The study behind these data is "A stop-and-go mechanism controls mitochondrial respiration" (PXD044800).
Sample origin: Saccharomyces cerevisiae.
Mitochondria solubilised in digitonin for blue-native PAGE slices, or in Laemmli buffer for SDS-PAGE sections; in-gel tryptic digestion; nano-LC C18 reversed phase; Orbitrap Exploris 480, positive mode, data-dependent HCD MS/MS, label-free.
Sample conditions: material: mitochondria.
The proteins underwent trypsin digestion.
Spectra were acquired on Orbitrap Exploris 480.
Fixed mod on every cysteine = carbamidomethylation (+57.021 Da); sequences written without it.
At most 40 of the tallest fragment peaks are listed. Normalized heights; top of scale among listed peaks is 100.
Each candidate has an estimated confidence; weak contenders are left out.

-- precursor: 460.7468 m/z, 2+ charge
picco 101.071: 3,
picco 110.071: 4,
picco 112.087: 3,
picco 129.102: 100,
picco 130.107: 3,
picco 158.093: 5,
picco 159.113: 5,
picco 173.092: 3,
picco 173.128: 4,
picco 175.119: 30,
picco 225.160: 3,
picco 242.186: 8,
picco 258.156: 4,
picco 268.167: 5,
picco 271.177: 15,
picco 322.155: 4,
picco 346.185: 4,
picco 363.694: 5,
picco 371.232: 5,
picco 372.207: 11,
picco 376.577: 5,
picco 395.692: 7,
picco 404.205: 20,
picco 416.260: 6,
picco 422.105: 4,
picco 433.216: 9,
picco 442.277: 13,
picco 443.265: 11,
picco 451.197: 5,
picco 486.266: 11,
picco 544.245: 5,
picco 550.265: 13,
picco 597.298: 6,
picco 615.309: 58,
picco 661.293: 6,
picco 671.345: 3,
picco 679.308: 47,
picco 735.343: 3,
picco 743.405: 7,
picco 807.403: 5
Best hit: LKEVEM(ox)R [secure]
Modifications: oxidation on M6; Formula: C38H69N11O13S; Monoisotopic mass: 919.4797 Da; Mass error: -0.7 ppm; Share of listed intensity explained: 54%; Organism: Saccharomyces cerevisiae; Specificity: one end was not made by the enzyme; Residues whose order the peaks leave open: none
Peak assignments:
picco 101.071: 3 [none],
picco 110.071: 4 [none],
picco 112.087: 3 [R-NH3 immonium],
picco 129.102: 100 [none],
picco 130.107: 3 [none],
picco 158.093: 5 [y1-NH3],
picco 159.113: 5 [none],
picco 173.092: 3 [none],
picco 173.128: 4 [none],
picco 175.119: 30 [y1],
picco 225.160: 3 [b2-NH3],
picco 242.186: 8 [b2],
picco 258.156: 4 [y2-CH4SO],
picco 268.167: 5 [none],
picco 271.177: 15 [none],
picco 322.155: 4 [y2],
picco 346.185: 4 [none],
picco 363.694: 5 [none],
picco 371.232: 5 [b3],
picco 372.207: 11 [y6-CH4SO²⁺],
picco 376.577: 5 [none],
picco 395.692: 7 [y6-NH3²⁺],
picco 404.205: 20 [y6²⁺],
picco 416.260: 6 [none],
picco 422.105: 4 [none],
picco 433.216: 9 [none],
picco 442.277: 13 [none],
picco 443.265: 11 [none],
picco 451.197: 5 [y3],
picco 486.266: 11 [y4-CH4SO],
picco 544.245: 5 [none],
picco 550.265: 13 [y4],
picco 597.298: 6 [none],
picco 615.309: 58 [y5-CH4SO],
picco 661.293: 6 [y5-H2O],
picco 671.345: 3 [none],
picco 679.308: 47 [y5],
picco 735.343: 3 [none],
picco 743.405: 7 [y6-CH4SO],
picco 807.403: 5 [y6]